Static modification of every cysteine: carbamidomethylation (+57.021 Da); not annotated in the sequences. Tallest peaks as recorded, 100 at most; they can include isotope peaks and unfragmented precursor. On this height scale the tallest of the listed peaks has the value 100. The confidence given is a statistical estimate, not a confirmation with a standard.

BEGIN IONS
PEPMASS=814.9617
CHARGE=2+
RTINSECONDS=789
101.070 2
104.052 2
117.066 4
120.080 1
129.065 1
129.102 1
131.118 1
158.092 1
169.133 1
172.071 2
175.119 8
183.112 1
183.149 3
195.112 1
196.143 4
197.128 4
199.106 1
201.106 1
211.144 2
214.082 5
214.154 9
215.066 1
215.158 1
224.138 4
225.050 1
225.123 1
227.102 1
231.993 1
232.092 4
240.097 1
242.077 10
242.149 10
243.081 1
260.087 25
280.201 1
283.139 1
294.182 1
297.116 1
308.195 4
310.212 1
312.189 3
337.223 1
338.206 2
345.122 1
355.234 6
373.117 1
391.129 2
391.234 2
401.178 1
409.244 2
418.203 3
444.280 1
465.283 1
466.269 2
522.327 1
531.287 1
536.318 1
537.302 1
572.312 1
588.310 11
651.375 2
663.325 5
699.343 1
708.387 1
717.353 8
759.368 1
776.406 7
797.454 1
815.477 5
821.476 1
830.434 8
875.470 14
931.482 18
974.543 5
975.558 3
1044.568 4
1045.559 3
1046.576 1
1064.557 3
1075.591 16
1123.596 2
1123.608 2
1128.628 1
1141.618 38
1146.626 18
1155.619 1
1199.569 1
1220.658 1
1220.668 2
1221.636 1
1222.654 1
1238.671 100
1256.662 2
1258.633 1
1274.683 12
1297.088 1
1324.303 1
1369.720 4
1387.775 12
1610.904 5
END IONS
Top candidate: QLLQATVVLCQSLR
Match confidence: very strong
Modified residues: only the fixed ones
Calculated mass: 1627.9080 Da
Precursor error: +0.5 ppm
Matched intensity: 30%
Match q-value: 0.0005
Fragment annotation: 175.119: y1 | 663.325: y5 | 776.406: y6 | 875.470: y7 | 974.543: y8 | 1075.591: y9 | 1146.626: y10 | 1274.683: y11 | 1387.775: y12 | 242.149: b2 | 355.234: b3 | 158.092: y1-NH3 | 1128.628: y10-H2O | 1256.662: y11-H2O | 224.138: b2-H2O | 225.123: b2-NH3 | 337.223: b3-H2O | 338.206: b3-NH3 | 465.283: b4-H2O | 466.269: b4-NH3 | 536.318: b5-H2O | 537.302: b5-NH3 | 101.070: a1 | 214.154: a2 | 215.158: a2 isotope

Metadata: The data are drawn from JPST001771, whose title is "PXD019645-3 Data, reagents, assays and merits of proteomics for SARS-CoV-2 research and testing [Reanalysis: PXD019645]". Sample details: material: cells. Cleavage enzyme: trypsin. Recorded on Orbitrap Fusion Lumos.